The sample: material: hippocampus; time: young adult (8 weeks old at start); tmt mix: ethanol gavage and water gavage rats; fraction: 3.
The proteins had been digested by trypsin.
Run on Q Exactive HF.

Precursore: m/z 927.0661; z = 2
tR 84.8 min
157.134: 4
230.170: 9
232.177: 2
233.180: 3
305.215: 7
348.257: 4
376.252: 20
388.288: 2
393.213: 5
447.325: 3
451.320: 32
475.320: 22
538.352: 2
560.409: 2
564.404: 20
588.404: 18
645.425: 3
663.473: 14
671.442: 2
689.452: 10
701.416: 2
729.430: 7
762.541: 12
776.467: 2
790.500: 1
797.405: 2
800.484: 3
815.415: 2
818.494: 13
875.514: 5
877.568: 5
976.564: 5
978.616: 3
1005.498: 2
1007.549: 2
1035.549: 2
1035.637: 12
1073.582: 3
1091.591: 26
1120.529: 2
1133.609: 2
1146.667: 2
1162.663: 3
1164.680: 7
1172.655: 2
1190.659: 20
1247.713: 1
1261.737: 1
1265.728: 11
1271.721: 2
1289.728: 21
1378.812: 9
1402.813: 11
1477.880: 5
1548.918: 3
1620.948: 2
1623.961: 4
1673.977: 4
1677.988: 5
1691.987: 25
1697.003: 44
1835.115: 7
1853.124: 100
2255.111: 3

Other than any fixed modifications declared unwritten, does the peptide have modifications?
Affirmative: a TMTpro tag on the N-terminus and a TMTpro tag on K12.

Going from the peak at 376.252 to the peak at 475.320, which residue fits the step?
The gap equals 99.068 and corresponds to valine (V), which has a residue mass of 99.068.

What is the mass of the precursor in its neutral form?
Taking the proton mass 1.00728 off the m/z and then multiplying by 2 gives 1852.118 Da.

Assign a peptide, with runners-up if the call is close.
(tmtpro)-AVLTEGTDVVIK(tmtpro)
Match probability: 0.99

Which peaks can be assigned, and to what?
305.22  whole tag
348.26  a1
376.25  b1
447.33  a2
451.32  y1
475.32  b2
560.41  a3
564.40  y2
588.40  b3
663.47  y3
671.44  b4-18
689.45  b4
762.54  y4
790.50  a5
800.48  b5-18
818.49  b5
875.51  b6
877.57  y5
976.56  b7
978.62  y6
1035.64  y7
1073.58  b8-18
1091.59  b8
1146.67  y8-18
1162.66  a9
1164.68  y8
1172.66  b9-18
1190.66  b9
1247.71  y9-18
1261.74  a10
1265.73  y9
1271.72  b10-18
1289.73  b10
1378.81  y10
1402.81  b11
1477.88  y11
1853.12  prec

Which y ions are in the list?
y1, y2, y3, y4, y5, y6, y7, y8, y9, y10 and y11.

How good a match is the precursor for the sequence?
m/z (calc) = 927.0656; error = +0.5 ppm.

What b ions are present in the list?
b1, b2, b3, b4, b5, b6, b7, b8, b9, b10 and b11.